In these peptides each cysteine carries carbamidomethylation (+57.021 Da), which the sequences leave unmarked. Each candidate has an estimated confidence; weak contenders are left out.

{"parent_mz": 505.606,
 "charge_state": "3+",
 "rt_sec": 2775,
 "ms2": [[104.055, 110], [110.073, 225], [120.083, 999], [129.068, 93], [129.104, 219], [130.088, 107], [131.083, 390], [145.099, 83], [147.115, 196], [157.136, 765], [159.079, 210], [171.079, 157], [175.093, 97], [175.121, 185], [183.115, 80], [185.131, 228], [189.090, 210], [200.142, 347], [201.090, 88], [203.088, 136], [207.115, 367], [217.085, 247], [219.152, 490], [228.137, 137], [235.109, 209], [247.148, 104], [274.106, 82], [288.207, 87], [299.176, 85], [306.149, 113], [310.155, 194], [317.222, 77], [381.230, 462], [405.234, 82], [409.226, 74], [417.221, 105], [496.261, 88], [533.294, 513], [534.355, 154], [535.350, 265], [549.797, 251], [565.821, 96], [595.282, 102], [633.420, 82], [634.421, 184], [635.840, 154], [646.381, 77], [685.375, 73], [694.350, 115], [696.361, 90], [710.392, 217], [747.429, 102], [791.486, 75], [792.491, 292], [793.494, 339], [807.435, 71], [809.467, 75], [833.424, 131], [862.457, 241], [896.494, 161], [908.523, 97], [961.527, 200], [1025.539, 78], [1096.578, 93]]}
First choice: AISFAESVTIDPHK
Assignment confidence: 99%
Modifications: none; Bond coverage: 9 of 13; Protein: Tyrosine decarboxylase (tdc, A0AAW9K3Z8); Position in protein: 378-391; Organism: Carnobacterium maltaromaticum; Order taken from the database: A1-I2, S3-F4, T9-I10, P12-H13
Peaks accounted for:
- 110.073: immonium H
- 120.083: immonium F
- 129.104: y1-H2O
- 130.088: y1-NH3
- 147.115: y1
- 157.136: a2
- 185.131: b2
- 306.149: SFA internal
- 381.230: y3
- 405.234: y7++
- 496.261: y4
- 710.392: y6
- 809.467: y7
- 896.494: y8
- 1025.539: y9
- 1096.578: y10

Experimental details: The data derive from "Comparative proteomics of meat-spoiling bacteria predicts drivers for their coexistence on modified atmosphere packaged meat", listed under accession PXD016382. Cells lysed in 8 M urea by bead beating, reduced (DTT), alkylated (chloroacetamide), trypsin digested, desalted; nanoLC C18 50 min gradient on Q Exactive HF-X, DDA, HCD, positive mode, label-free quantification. Experimental condition: material: bacterial cells; medium: meat simulation medium; time: exponential growth phase. The digestion used trypsin. Spectra were acquired by HCD fragmentation; the instrument was Q Exactive HF-X.